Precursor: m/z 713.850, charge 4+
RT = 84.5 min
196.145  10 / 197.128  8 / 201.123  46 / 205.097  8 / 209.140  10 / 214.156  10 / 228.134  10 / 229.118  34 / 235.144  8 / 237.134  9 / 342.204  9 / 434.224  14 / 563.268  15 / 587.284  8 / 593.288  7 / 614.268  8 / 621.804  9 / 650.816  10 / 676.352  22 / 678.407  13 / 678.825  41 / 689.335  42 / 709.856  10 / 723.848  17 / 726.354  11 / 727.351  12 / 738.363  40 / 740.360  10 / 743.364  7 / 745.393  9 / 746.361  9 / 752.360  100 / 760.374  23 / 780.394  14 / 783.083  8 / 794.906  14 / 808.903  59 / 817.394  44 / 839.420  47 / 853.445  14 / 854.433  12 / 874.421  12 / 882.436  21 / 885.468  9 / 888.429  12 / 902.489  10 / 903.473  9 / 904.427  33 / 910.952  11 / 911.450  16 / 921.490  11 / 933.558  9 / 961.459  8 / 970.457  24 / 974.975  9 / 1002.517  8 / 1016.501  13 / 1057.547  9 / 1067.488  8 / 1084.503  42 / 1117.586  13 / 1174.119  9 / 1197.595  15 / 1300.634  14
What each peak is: 201.123 is y2-NH3, 205.097 is internal FG, 587.284 is internal PDNFI, 614.268 is b6, 621.804 is b11++, 678.825 is b12++, 689.335 is y6, 727.351 is b7, 740.360 is y14-NH3++, 752.360 is b13++, 760.374 is y7, 808.903 is b14++, 817.394 is y8, 874.421 is b8, 882.436 is b15++, 904.427 is y9, 910.952 is b16++, 911.450 is b16++ 13C, 974.975 is b17++
Sequence: SGAFGH[+57.0215]LFRPDNFIFGQSGAGNNWAK
Confidence: 0.55
Lower-ranked matches: [+57.0215]-SGAFGHLFRPDNFIFGQSGAGNNWAK (0.10)
Positional isomers that this scan does not fully resolve.
Precursor neutral mass: 2851.371 Da

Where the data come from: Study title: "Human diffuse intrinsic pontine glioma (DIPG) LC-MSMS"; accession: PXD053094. This sample is of Homo sapiens origin. Experimental condition: material: anti-Flag immunoprecipitate from whole-cell lysate; extract: Flag affinity pull-down, SDS-PAGE gel bands. enzyme=trypsin. Run on Q Exactive HF, fragmented with HCD.